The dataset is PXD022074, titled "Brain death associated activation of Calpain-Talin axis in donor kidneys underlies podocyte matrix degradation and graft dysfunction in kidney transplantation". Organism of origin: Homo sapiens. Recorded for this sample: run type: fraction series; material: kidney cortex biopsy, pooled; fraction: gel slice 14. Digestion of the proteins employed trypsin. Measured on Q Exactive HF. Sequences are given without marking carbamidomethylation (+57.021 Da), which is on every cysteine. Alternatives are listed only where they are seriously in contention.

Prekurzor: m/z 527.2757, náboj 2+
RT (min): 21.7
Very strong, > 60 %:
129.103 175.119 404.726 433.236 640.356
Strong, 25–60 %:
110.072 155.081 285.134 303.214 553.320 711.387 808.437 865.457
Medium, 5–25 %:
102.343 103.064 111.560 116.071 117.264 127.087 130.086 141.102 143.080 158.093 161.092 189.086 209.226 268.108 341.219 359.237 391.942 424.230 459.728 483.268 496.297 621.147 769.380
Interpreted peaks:
- 640.36: y6
- 404.73: y8++
- 175.12: y1
- 433.24: y9++
- 711.39: y7
- 553.32: y5
- 110.07: imm. H
- 865.46: y9
- 155.08: int. GP
- 808.44: y8
- 161.09: a2
- 127.09: int. GP-CO
- 496.30: y4
- 424.23: y9-H2O++
- 158.09: y1-NH3
- 189.09: b2
- 359.24: y3
Sequence: TSGPASGHALR [very strong]
Modifications: none | Calculated mass: 1052.5363 Da | Precursor error: +0.5 ppm | Share of listed intensity explained: 65% | Bonds covered: 8 of 10 | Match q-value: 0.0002 | Protein match: 5-taurinomethyluridine-[tRNA] synthase subunit GTPB3, mitochondrial (GTPBP3, Q969Y2) | Observed mass: 1052.537 Da